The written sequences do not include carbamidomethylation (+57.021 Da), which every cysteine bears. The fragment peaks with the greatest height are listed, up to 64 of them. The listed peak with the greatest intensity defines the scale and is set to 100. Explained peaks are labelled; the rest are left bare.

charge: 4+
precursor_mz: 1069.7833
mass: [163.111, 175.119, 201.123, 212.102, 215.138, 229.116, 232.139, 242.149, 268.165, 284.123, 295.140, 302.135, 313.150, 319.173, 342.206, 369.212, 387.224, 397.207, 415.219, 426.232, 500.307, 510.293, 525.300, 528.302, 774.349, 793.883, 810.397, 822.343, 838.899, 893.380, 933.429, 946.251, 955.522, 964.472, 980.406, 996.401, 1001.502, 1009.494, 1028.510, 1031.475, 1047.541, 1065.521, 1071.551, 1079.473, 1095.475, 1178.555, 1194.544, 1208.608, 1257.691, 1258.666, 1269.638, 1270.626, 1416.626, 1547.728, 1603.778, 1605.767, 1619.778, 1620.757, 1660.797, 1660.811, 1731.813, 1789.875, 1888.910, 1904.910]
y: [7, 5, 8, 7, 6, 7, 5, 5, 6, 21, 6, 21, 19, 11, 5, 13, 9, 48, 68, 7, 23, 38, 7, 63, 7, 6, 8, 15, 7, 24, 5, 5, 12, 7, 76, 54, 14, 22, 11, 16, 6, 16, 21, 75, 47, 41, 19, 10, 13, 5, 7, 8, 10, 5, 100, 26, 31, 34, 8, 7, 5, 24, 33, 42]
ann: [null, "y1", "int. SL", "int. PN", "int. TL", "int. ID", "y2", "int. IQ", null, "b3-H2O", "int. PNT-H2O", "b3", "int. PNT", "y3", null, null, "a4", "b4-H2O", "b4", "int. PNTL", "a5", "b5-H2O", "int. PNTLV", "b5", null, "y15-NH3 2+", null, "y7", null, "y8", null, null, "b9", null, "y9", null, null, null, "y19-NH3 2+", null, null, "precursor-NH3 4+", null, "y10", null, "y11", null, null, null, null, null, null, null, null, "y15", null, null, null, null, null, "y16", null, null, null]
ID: EATLIPSSRPPASDFM(+15.99)SSSLLIDIQPNTLVVSADQEMSGR
Conf.: strong
Modified residues: oxidation on M16
Calculated monoisotopic mass: 4275.1039 Da
Mass error: +0.0 ppm
Intensity explained: 59%
Backbone bonds with an ion: 14 of 39

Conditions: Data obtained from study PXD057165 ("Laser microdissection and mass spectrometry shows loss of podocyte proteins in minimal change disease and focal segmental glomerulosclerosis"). The sample was prepared from Homo sapiens. The sample: material: kidney glomeruli (laser-microdissected, FFPE biopsy); clinical group: minimal change disease. Peptides were generated by digestion with trypsin. The instrument was Q Exactive.